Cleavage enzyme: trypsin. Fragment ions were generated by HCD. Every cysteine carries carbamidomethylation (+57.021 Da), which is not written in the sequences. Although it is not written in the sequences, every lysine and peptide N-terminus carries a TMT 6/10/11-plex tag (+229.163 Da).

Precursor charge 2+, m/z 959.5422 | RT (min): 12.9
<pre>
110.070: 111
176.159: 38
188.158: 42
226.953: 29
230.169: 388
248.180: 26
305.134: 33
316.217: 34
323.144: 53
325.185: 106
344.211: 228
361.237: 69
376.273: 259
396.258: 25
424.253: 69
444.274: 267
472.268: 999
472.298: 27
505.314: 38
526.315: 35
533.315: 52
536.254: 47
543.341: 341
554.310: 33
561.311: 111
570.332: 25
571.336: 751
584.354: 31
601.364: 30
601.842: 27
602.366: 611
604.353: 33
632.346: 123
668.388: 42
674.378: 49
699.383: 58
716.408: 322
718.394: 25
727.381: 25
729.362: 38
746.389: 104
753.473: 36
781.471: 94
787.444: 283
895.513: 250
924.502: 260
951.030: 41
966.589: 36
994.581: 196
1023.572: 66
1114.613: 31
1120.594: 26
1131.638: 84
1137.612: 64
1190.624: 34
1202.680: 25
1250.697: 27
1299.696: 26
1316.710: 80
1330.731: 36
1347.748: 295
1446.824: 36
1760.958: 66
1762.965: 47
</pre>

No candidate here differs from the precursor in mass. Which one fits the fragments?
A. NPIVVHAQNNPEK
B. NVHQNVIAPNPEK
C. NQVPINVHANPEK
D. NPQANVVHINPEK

C.

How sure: 99%
Peak labels:
y1: 376.27
y2: 505.31
y3: 602.37
y4: 716.41
y5: 787.44
y6: 924.50
y7: 1023.57
y8: 1137.61
y9: 1250.70
y10: 1347.75
y10++: 674.38
y11: 1446.82
b1: 344.21
b2: 472.27
b3: 571.34
b4: 668.39
b5: 781.47
b6: 895.51
b7: 994.58
b8: 1131.64
b9: 1202.68
b9++: 601.84
b10: 1316.71
y3-H2O: 584.35
y4-NH3: 699.38
y8-NH3: 1120.59
y10-NH3: 1330.73
b3-NH3: 554.31
b8-NH3: 1114.61
b10-NH3: 1299.70
a1: 316.22
a2: 444.27
a3: 543.34
a5: 753.47
a7: 966.59
precursor-NH3++: 951.03
int. HAN: 323.14
int. QVP: 325.19
int. VPIN: 424.25
int. PINVH: 561.31
int. PINVHA: 632.35
H immonium: 110.07
intact tag: 230.17